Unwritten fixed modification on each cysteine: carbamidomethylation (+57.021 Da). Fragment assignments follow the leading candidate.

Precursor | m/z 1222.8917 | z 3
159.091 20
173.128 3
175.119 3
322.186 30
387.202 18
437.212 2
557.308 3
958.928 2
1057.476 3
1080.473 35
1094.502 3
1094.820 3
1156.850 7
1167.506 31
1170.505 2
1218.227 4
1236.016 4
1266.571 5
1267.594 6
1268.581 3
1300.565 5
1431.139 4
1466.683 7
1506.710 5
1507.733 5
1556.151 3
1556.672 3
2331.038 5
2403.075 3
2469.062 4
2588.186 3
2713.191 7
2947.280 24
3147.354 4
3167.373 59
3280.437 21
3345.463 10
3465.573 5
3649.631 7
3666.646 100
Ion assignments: 175.119 is y1 +R | 322.186 is y2 +F | 437.212 is y3 +D | 1080.473 is y9 | 1167.506 is y10 +S | 1266.571 is y11 +V | 1466.683 is y13 +SL | 958.928 is y18²⁺ | 2469.062 is y24 | 1300.565 is y25²⁺ +M | 2713.191 is y26 +L | 2947.280 is y28 +SF | 3167.373 is y30 +GY | 3280.437 is y31 +I | 387.202 is b3 +SLW | 557.308 is b5 +IG | 1507.733 is b13 | 3345.463 is b32 | 173.128 is a2 | 3666.646 is parent | 159.091 is imm. W
Proposed peptides:
1) SLWIGYSFLMHTAAGDEGGGQSLVSPGSCLEDFR with a sodium ion in place of a proton (+21.982 Da); the site is not settled, 0.40
2) none of these, 0.60
Precursor neutral mass: 3665.653 Da

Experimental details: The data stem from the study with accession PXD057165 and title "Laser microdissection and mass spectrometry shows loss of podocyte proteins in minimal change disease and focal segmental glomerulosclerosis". The analysed material came from Homo sapiens. The sample: material: kidney glomeruli (laser-microdissected, FFPE biopsy); clinical group: membranous nephropathy. Digest: trypsin. Run on Q Exactive.